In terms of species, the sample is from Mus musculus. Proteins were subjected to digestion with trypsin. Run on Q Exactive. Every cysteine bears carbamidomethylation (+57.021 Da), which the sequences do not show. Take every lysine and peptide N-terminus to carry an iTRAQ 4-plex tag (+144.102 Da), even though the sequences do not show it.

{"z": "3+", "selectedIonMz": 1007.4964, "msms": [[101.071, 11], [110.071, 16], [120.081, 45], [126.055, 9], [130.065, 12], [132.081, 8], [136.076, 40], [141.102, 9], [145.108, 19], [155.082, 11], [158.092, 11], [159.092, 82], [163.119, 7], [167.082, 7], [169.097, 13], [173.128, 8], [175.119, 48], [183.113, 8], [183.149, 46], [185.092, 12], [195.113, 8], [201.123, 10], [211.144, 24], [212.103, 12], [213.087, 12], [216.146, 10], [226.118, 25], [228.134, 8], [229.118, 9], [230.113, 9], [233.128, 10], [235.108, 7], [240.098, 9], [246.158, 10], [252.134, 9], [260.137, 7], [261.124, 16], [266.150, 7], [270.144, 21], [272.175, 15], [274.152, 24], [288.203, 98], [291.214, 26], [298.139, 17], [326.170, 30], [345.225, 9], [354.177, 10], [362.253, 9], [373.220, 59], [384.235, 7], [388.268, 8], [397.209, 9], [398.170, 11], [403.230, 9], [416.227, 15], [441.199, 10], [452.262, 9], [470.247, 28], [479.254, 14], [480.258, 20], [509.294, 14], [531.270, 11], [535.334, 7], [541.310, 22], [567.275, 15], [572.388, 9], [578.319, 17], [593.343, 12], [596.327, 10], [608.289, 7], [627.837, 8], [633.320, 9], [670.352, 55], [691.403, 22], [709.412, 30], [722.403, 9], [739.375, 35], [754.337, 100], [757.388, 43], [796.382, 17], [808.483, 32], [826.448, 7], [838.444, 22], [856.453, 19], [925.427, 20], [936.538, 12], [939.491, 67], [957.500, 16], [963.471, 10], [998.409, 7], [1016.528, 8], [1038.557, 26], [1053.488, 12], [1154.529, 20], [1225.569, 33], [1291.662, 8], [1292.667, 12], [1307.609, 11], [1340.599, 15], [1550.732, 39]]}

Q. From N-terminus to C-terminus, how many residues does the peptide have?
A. The peptide is 25 residues long.

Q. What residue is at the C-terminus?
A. Arginine [R].

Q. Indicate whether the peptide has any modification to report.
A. No.

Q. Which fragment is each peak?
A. 288.203 -> y2 | 159.092 -> imm(W) | 939.491 -> b8-H2O | 373.220 -> b2 | 670.352 -> b5 | 175.119 -> y1 | 183.149 -> internal PL-CO | 757.388 -> b6 | 136.076 -> imm(Y) | 1550.732 -> y13 | 739.375 -> b6-H2O | 1225.569 -> y10 | 326.170 -> internal IDP | 1038.557 -> b9-H2O | 274.152 -> b1 | 211.144 -> internal PL | 541.310 -> b4 | 838.444 -> b7-H2O | 1154.529 -> y9 | 925.427 -> y7 | 145.108 -> whole tag | 856.453 -> b7 | 796.382 -> y6 | 298.139 -> internal PAE | 957.500 -> b8 | 1340.599 -> y11 | 169.097 -> internal PA | 213.087 -> internal DP | 185.092 -> internal DP-CO | 212.103 -> internal TQ-H2O | 1053.488 -> y8 | 158.092 -> y1-NH3 | 101.071 -> imm(Q) | 201.123 -> internal VT | 246.158 -> a1 | 441.199 -> internal DPLD | 452.262 -> b3-H2O | 633.320 -> y5 | 345.225 -> a2 | 141.102 -> internal PA-CO | 403.230 -> y3 | 229.118 -> internal ID | 230.113 -> internal TQ | 397.209 -> internal VPAE | 183.113 -> internal VT-H2O | 173.128 -> internal VT-CO

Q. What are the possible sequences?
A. EVPAESVTVWIDPLDATQEYTEDLR (0.99)

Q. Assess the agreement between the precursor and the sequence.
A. Against the calculated m/z of 1007.5001, the error is -3.7 ppm.

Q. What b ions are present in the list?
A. b1, b2, b4, b5, b6, b7 and b8.

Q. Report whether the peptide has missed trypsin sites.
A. No missed cleavages.